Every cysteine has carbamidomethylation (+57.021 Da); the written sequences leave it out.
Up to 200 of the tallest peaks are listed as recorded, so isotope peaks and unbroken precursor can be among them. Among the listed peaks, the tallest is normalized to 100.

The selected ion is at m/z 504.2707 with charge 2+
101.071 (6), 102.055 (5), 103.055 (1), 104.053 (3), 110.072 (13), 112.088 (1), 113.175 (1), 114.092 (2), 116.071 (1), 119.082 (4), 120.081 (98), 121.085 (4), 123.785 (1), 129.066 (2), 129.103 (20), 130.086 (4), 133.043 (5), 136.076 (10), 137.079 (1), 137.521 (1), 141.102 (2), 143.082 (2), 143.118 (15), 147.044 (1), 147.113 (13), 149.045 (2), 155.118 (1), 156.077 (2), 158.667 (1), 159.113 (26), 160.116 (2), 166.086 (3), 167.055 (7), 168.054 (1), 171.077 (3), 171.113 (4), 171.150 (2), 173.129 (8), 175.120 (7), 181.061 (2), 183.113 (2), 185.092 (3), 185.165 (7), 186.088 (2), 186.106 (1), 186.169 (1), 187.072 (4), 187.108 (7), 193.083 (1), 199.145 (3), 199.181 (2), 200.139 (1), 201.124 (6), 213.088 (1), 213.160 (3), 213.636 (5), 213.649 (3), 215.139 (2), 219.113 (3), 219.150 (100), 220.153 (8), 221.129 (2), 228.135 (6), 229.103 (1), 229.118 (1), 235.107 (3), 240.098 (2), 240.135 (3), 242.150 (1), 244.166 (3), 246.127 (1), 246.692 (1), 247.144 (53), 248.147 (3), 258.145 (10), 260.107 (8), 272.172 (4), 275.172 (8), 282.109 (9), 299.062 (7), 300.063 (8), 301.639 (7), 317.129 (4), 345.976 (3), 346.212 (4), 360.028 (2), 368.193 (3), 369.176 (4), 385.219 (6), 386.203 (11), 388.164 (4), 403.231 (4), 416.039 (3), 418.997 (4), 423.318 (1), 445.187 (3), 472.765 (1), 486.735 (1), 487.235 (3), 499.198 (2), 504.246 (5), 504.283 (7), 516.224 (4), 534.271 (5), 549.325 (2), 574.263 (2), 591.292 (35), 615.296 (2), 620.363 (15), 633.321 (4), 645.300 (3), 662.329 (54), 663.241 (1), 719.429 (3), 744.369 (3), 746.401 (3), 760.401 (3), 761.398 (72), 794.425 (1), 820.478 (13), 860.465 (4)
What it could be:
1) FVVAGMQQK [99%]
PTMs: none
Calculated mass: 1006.5270 Da
Backbone bonds with an ion: 8 of 8
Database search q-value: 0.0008
Species: Xenopus laevis
Termini: one end was not made by the enzyme
Ions assigned: y1 147.113, y2 275.172, y3 403.231, y4 534.271, y5 591.292, y6 662.329, y7 761.398, y8 860.465, b2 247.144, b3 346.212, y1-H2O 129.103, y1-NH3 130.086, y2-NH3 258.145, y3-H2O 385.219, y3-NH3 386.203, y5-NH3 574.263, y6-NH3 645.300, y7-NH3 744.369, a2 219.150, internal AG 129.066, internal VA-CO 143.118, internal VA 171.113, internal VV-CO 171.150, internal VV 199.145, internal VAG 228.135, internal MQ 260.107, internal GMQ 317.129, internal MQQ 388.164, internal GMQQ 445.187, Imm-Q 101.071, Imm-M 104.053, Imm-F 120.081, Imm-F isotope 121.085, a2 isotope 220.153, b2 isotope 248.147

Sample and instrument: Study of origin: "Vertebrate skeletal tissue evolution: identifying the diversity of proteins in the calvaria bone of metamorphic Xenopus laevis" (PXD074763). The sample was taken from Xenopus laevis. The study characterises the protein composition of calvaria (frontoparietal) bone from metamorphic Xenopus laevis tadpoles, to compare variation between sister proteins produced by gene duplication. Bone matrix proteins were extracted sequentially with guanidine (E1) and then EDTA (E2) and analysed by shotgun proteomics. Sample conditions: material: calvaria bone (frontoparietal); time: stage NF60 (metamorphic tadpole). Cleaved with trypsin. MS instrument: Q Exactive HF-X. Processing: isotope clusters collapsed and converted to charge 1; other peaks left as measured.